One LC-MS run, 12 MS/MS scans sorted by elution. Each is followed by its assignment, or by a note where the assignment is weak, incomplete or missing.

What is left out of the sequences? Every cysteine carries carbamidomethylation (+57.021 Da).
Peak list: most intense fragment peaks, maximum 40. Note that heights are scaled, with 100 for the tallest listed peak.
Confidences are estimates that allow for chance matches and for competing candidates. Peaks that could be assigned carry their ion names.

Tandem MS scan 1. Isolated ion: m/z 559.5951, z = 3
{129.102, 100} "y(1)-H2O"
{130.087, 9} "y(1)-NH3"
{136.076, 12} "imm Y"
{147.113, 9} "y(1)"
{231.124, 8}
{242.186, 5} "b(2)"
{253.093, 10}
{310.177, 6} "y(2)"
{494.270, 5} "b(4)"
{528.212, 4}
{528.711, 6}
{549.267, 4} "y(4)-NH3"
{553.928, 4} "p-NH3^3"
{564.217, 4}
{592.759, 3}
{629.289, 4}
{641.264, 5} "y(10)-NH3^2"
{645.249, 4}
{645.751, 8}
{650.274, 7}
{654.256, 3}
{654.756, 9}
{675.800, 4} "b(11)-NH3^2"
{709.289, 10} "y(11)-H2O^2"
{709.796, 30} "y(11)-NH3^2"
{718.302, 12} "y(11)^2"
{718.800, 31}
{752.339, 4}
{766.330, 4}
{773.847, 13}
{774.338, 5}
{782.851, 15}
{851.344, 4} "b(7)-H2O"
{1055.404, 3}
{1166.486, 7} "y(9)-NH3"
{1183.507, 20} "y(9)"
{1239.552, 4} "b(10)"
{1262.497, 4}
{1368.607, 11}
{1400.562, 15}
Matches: {"IKHDHAELEQQYK + a calcium ion in place of two protons (+37.947 Da) (site open)": "40%", "something else": "60%"}

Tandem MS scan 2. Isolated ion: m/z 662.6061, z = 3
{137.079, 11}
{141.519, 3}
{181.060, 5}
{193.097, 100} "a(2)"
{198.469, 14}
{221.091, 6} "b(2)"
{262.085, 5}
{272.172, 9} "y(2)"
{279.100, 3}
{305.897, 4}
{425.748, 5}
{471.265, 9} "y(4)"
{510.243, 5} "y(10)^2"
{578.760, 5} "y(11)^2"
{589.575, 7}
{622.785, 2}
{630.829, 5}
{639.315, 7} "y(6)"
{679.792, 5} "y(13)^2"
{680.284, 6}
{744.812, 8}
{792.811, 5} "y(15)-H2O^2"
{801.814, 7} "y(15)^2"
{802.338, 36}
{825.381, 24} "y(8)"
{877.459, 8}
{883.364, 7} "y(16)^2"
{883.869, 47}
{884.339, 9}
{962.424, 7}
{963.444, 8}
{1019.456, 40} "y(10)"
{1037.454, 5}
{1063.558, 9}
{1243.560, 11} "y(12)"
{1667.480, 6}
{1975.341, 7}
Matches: {"GYYDEDSHGHADAD[-18.0106]AQPR": "80%", "GYYDEDSHGHAD[-18.0106]ADAQPR": "5%"}
Too few site-determining ions to place the modification firmly.

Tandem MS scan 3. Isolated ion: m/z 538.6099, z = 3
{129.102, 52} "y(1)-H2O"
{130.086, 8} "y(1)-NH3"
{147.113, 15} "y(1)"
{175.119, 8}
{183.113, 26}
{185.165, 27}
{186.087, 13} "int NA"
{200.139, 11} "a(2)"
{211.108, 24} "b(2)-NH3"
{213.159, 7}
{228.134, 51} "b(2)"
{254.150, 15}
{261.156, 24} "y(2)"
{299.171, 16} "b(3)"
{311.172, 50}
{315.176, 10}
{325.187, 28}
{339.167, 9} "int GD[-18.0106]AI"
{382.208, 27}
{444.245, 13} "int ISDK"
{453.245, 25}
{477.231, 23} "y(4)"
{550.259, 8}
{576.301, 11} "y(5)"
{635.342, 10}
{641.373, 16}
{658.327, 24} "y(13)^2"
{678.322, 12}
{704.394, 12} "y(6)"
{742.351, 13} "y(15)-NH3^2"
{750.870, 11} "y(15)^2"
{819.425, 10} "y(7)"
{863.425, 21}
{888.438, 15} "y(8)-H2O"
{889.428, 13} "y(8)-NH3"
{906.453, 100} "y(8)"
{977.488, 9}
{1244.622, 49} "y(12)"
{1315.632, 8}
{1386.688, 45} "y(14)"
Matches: {"LNAAGD[-18.0106]AISDKVSENK": "85%", "something else": "15%"}

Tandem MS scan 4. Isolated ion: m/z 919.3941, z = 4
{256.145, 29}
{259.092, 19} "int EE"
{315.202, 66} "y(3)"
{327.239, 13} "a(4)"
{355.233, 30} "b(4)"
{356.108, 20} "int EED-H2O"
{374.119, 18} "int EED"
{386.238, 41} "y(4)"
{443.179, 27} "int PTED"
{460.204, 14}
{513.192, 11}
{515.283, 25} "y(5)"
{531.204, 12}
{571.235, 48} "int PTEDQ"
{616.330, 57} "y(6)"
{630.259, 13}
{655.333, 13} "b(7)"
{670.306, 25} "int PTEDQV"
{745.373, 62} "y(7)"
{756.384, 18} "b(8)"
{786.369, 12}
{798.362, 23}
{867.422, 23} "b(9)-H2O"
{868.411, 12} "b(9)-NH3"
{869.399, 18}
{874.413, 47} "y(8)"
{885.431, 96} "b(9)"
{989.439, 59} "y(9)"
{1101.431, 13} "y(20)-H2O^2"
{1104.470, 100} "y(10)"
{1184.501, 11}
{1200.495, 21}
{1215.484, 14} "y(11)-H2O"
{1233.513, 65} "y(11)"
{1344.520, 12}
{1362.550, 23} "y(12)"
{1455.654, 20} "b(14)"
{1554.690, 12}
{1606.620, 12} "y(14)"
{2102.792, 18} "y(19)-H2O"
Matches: {"AAIVN[+0.9840]GQTEPTEDQVQAGEEDEEEDDEETEAAPK": "80%", "AAIVNGQ[+0.9840]TEPTEDQVQAGEEDEEEDDEETEAAPK": "5%", "something else": "15%"}
Too few site-determining ions to place the modification firmly.

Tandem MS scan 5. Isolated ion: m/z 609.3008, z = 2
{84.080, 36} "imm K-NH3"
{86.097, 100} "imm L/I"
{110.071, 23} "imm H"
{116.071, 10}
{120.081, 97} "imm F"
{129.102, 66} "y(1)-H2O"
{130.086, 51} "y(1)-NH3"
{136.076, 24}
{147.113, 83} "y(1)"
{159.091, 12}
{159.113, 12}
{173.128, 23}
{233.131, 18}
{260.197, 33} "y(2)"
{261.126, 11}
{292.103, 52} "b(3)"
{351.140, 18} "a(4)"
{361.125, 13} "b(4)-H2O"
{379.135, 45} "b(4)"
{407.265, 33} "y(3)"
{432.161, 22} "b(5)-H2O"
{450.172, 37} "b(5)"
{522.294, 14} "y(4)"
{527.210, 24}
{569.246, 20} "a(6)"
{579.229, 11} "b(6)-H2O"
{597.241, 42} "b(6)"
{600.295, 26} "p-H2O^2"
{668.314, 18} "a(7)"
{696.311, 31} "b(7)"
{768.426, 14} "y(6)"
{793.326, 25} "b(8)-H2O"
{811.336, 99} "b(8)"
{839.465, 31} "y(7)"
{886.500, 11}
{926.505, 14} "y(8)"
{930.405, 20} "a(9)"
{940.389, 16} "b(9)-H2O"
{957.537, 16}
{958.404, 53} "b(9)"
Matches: {"GD[-18.0106]HSAFVDFLK": "85%", "something else": "15%"}

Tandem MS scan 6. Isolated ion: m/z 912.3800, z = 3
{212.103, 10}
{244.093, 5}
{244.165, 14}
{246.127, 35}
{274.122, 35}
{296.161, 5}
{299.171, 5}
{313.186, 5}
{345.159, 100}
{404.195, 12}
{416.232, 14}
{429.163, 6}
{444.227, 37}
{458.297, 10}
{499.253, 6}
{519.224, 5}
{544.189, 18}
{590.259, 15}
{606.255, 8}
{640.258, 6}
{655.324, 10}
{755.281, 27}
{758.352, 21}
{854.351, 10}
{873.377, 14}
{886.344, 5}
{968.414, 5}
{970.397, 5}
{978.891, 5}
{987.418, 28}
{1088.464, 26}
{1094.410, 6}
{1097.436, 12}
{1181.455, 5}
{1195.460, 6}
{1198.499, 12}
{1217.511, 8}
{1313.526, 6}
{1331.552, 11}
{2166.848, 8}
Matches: not identified

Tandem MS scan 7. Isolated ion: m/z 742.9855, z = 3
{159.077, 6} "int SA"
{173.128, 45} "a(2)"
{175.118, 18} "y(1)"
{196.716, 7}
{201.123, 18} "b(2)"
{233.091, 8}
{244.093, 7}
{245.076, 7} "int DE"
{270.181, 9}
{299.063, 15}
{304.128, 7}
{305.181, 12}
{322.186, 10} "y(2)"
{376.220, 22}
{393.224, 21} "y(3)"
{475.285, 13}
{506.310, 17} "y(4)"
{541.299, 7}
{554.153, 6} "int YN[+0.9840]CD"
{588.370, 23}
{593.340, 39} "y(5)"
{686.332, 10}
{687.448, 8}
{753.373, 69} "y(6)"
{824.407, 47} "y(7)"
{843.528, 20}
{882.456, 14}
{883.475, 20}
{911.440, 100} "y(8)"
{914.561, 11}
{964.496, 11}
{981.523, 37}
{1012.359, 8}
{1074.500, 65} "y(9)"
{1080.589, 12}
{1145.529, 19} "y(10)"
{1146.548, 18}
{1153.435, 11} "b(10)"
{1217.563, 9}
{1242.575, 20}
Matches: {"SLYN[+0.9840]CDEQAAYSACSLAFR": "70%", "SLYNCDEQ[+0.9840]AAYSACSLAFR": "20%", "something else": "10%"}
Too few site-determining ions to place the modification firmly.

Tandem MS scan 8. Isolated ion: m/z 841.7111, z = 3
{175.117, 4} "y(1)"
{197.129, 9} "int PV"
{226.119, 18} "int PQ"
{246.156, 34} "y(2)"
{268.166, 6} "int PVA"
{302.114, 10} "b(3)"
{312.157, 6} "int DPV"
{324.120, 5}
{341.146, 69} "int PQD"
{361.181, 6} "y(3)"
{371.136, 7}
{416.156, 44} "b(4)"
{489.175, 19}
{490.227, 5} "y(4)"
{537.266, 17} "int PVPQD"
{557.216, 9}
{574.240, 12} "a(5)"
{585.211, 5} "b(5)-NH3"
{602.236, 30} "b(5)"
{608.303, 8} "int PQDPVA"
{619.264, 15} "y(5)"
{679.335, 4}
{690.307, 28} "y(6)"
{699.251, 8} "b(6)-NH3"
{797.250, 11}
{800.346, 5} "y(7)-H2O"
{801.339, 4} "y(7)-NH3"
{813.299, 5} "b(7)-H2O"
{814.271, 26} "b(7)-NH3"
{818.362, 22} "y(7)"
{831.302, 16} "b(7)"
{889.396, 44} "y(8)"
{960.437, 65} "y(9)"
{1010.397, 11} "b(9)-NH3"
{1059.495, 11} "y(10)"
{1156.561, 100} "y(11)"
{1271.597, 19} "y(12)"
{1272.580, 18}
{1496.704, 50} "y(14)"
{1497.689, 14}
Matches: {"FN[-17.0265]GNWNDPVPQDPVAAQAEEDAR": "60%", "FNGN[-17.0265]WNDPVPQDPVAAQAEEDAR": "15%", "something else": "25%"}
Too few site-determining ions to place the modification firmly.

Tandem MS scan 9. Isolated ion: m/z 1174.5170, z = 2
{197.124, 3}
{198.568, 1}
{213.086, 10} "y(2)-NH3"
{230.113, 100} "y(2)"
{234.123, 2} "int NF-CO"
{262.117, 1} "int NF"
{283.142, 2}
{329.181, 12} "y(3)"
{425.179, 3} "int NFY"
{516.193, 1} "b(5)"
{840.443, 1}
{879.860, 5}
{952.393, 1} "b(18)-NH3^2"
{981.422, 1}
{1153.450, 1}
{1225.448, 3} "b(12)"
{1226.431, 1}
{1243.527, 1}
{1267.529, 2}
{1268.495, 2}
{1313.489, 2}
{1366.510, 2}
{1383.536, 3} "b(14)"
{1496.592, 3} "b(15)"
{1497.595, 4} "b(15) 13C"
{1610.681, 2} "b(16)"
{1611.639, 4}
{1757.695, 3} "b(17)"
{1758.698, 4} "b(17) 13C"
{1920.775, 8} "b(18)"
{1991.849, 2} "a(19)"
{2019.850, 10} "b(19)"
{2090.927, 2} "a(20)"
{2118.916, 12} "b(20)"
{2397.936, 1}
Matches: {"DDIGDDGDDAVHSAINFYVVPN": "90%"}

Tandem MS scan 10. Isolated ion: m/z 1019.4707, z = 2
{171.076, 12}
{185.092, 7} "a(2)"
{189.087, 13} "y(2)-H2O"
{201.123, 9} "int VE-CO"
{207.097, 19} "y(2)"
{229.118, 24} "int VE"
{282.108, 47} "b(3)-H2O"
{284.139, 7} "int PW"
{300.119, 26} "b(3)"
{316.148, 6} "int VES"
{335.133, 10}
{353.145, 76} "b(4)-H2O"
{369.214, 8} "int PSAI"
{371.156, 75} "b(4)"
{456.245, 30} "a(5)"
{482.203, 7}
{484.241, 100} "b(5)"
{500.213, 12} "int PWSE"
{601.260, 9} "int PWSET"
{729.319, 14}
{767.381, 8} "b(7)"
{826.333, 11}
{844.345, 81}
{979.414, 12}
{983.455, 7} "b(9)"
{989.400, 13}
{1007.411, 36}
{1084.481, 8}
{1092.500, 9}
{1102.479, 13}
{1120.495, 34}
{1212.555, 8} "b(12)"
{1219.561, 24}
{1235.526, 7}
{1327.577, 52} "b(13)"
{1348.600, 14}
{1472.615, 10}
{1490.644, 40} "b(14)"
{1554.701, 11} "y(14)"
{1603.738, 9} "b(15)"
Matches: {"DPSAIPWSETGADYIVEST": "99%"}

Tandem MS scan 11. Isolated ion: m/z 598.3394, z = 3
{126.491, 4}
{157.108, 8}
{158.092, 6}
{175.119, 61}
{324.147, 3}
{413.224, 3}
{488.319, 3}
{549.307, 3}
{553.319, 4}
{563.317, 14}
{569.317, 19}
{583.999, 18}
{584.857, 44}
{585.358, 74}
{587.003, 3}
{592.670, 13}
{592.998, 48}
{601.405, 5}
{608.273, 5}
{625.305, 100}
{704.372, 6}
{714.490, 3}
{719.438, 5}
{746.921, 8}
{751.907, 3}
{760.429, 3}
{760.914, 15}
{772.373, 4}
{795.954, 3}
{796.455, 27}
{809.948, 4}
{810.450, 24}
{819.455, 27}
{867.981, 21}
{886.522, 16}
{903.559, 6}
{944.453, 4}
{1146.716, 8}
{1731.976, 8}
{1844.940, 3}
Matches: no reliable match

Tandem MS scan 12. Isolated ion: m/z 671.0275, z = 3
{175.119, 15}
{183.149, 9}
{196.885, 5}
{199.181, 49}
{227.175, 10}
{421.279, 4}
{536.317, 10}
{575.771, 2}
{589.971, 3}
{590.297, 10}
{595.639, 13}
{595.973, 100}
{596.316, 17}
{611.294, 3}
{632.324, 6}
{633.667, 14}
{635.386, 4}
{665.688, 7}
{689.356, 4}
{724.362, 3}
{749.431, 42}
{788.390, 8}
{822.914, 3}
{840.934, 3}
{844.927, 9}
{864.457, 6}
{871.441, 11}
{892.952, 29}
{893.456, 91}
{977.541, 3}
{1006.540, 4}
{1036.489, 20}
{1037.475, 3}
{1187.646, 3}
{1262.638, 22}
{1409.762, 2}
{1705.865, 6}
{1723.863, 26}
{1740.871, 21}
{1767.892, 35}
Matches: not identified

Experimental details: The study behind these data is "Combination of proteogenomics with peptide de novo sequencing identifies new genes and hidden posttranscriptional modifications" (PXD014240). Derived from Sordaria macrospora. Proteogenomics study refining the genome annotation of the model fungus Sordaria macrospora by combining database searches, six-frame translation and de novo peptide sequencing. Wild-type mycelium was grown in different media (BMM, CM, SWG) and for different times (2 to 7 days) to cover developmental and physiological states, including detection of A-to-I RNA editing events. The peptides come from proteins digested with trypsin.